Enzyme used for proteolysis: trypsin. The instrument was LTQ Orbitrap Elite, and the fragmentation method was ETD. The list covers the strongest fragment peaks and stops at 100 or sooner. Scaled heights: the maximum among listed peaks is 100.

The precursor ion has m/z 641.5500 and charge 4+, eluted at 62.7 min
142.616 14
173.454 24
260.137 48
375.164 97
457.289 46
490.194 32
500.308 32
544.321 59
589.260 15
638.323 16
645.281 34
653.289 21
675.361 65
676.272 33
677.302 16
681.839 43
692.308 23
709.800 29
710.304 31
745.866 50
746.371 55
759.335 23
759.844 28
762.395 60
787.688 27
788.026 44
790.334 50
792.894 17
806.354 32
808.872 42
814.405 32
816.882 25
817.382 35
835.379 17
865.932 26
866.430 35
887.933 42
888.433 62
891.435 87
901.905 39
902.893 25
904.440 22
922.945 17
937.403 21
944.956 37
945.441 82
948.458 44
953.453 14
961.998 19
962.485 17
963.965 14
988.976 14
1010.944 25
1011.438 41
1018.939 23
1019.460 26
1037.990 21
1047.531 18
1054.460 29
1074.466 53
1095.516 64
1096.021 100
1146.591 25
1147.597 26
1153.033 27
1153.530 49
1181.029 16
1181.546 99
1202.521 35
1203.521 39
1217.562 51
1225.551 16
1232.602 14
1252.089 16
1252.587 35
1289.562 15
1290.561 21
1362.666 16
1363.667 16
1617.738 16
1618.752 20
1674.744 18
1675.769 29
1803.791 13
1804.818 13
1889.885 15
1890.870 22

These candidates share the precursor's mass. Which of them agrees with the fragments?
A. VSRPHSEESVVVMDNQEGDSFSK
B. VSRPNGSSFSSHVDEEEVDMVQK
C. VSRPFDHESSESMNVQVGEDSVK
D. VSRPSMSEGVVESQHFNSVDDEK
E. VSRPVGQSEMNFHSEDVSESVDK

D, VSRPSMSEGVVESQHFNSVDDEK. Matched c and z ions: 5 for A, 6 for B, 5 for C, 37 for D and 5 for E.

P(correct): 0.99
Fragment assignments: z2 (260.14), z3 (375.16), c4 (457.29), z4 (490.19), c5 (544.32), z5 (589.26), c12++ (638.32), z11++ (645.28), c6 (675.36), z6+H (677.30), c13++ (681.84), y6 (692.31), z12++ (709.80), z12++ isotope (710.30), c14++ (745.87), c14++ isotope (746.37), z13++ (759.34), c7 (762.40), z21+++ (787.69), z21+++ isotope (788.03), z7 (790.33), y7 (806.35), z14++ (808.87), c15++ (814.41), c16++ (887.93), c16++ isotope (888.43), c8 (891.44), z16++ (901.91), z8 (937.40), c17++ (944.96), c9 (948.46), z18++ (1010.94), z18++ isotope (1011.44), c19++ (1037.99), c10 (1047.53), z19++ (1054.46), z9 (1074.47), c20++ (1095.52), c20++ isotope (1096.02), c11 (1146.59), c11 isotope (1147.60), c21++ (1153.03), c21++ isotope (1153.53), z21++ (1181.03), z10 (1202.52), z10 isotope (1203.52), c22++ (1217.56), z11 (1289.56), z11+H (1290.56), c13 (1362.67), c13 isotope (1363.67), z14+H (1617.74), z14+H isotope (1618.75)